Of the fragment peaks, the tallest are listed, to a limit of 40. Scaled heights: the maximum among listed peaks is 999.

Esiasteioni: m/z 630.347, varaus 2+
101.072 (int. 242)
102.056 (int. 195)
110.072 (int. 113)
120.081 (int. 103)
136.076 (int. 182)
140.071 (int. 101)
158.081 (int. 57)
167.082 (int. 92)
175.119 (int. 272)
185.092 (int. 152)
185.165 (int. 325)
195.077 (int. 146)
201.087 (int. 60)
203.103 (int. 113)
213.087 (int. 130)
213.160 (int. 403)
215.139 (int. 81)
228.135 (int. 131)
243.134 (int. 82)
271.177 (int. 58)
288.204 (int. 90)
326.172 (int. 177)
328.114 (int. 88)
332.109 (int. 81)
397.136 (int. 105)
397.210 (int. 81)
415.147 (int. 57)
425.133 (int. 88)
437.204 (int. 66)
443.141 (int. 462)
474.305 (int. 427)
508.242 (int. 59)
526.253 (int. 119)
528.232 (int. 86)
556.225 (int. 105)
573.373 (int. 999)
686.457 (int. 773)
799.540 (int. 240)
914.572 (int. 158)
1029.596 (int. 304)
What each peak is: a(1) at 102.056, y(1) at 175.119, int IV-CO at 185.165, a(2) at 203.103, b(2)-H2O at 213.087, int IV at 213.160, y(2)-NH3 at 271.177, y(2) at 288.204, b(3)-H2O at 328.114, int TDD at 332.109, b(4)-H2O at 443.141, y(4) at 474.305, b(5)-H2O at 556.225, y(5) at 573.373, y(6) at 686.457, y(7) at 799.540, y(8) at 914.572, y(9) at 1029.596
Interpretation: ETDDLIVSVLR
P(correct): 99%
Other possibilities: none
PTMs: none; Elemental formula: C54H94N14O20; Intensity explained: 69%; Bond coverage: 8 of 10; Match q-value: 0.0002; Organism: Streptomyces rimosus; Order not shown by the fragments: E1-T2, S8-V9

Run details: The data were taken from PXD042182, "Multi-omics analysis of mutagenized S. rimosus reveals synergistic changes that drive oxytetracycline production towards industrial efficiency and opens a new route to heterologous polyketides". Source organism: Streptomyces rimosus subsp. rimosus. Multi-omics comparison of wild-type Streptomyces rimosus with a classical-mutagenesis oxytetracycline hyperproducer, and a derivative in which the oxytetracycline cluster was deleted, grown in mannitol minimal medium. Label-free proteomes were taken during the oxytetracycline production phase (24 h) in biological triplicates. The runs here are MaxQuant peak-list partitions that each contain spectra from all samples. Recorded for this sample: material: cells. Digest: trypsin. Instrument: Q Exactive HF. The peak lists were processed by MaxQuant, which moves fragments of known charge to their 1+ m/z.